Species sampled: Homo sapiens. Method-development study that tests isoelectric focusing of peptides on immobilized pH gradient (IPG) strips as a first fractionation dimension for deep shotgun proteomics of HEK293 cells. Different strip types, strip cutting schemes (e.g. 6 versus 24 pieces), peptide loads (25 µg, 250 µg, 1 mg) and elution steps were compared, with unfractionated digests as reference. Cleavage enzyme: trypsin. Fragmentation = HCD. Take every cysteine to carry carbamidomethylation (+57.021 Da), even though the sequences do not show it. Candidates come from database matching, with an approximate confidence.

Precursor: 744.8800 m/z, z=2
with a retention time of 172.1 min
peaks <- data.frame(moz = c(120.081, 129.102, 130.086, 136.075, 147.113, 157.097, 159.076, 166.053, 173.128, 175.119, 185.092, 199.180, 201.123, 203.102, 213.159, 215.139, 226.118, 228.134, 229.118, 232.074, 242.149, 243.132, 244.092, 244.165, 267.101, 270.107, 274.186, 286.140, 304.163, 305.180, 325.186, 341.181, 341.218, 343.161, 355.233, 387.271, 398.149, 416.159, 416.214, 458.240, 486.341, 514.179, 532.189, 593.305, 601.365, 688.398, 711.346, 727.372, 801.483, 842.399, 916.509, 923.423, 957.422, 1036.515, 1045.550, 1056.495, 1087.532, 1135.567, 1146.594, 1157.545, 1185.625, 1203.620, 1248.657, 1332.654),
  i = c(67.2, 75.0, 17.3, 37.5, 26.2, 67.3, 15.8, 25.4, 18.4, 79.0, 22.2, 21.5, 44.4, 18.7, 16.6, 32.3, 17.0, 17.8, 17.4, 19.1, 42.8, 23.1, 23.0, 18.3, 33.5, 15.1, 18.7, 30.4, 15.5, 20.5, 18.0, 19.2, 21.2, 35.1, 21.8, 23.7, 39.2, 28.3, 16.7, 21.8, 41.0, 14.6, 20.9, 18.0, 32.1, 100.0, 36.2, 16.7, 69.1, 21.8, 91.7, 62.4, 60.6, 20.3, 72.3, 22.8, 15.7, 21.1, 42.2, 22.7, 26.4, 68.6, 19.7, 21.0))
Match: [+43.0058]-LEGTEDLSDVLVR, firm
Molecular formula: C62H105N17O25
Calculated mass: 1487.7468 Da
Mass error: -0.9 ppm
Bond coverage: 12 of 12
From protein: Condensin complex subunit 2 (NCAPH, Q15003)
Protein positions: 726-738
Organism: Homo sapiens
Residues the ladder does not order: none
Peaks accounted for:
mz,ion
129.102,a1
157.097,b1
159.076,int GT
173.128,int LS-CO
175.119,y1
201.123,int LS
213.159,int VL
229.118,int DL
274.186,y2
286.140,b2
343.161,b3
387.271,y3
486.341,y4
593.305,y11-H2O++
601.365,y5
688.398,y6
801.483,y7
916.509,y8
1045.550,y9
1146.594,y10
1203.620,y11
1332.654,y12